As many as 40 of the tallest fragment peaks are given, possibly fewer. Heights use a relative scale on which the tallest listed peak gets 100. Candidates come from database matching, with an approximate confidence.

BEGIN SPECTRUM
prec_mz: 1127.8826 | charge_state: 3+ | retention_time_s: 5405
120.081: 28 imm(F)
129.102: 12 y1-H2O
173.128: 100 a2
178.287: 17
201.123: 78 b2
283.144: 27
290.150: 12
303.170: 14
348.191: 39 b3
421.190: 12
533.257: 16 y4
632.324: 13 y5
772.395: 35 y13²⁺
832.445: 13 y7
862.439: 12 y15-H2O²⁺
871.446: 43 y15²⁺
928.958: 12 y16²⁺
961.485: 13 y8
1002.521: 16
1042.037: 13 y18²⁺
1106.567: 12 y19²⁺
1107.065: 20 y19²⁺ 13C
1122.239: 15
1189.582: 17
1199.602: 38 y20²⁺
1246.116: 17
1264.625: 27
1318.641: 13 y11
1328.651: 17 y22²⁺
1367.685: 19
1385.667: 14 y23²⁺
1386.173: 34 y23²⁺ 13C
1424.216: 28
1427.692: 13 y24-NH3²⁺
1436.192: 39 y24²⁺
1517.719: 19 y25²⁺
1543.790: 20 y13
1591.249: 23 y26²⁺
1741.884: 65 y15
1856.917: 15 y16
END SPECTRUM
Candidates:
1. TVFYTNEEWELLDPTPKDLEESIVQEEK: 99%
Modifications: none | Formula: C152H229N33O54 | Mass error: +2.1 ppm | Explained intensity: 78% | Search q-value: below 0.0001 | Protein match: TBC1 domain family member 2B (TBC1D2B, Q9UPU7) | Position in protein: 246-273 | Species: Homo sapiens | Residues whose order the peaks leave open: T1-V2, P14-T15, P16-K17, D18-E20, S22-I23, Q25-K28

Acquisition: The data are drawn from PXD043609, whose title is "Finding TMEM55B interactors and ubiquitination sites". In terms of species, the sample is from Homo sapiens. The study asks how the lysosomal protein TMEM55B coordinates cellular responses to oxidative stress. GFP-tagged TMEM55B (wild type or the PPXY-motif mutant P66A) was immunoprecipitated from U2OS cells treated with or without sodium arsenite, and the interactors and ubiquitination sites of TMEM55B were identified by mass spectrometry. Sample details: strain: U2OS; material: cells; genotype: overexpression of TMEM55B-GFP; extract: GFP immunoprecipitation, gel bands. Peptides were generated by digestion with trypsin. Spectra were recorded on Orbitrap Fusion Lumos using HCD fragmentation.